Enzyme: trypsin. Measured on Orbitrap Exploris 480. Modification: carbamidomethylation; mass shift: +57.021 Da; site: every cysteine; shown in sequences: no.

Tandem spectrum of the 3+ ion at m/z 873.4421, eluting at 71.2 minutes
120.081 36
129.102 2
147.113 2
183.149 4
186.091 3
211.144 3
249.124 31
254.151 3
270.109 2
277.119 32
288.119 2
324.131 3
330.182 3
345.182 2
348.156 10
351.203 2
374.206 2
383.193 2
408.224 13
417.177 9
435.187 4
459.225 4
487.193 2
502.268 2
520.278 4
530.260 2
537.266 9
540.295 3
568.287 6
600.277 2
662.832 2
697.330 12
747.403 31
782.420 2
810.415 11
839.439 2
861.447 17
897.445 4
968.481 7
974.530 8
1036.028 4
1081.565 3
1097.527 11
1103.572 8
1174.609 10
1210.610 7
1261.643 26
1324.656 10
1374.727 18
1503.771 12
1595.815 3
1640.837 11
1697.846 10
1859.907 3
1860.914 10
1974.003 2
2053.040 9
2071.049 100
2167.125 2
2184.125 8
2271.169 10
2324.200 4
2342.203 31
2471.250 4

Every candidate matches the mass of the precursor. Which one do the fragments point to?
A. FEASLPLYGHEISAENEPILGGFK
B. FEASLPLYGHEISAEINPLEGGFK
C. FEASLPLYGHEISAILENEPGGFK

Best fit: B

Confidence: firm, 99%
Assigned peaks:
147.113  y1
351.203  y3
408.224  y4
537.266  y5
747.403  y7
374.206  y7++
861.447  y8
974.530  y9
1103.572  y10
1174.609  y11
1261.643  y12
1374.727  y13
1503.771  y14
1640.837  y15
1697.846  y16
1860.914  y17
1974.003  y18
2071.049  y19
1036.028  y19++
2184.125  y20
2271.169  y21
2342.203  y22
2471.250  y23
277.119  b2
348.156  b3
435.187  b4
129.102  y1-H2O
2053.040  y19-H2O
2167.125  y20-NH3
2324.200  y22-H2O
417.177  b4-H2O
530.260  b5-H2O
249.124  a2
183.149  internal LP-CO
211.144  internal LP
270.109  internal EAS-H2O
288.119  internal EAS
324.131  internal GHE
487.193  internal YGHE
568.287  internal PLYGH
697.330  internal PLYGHE
120.081  imm(F)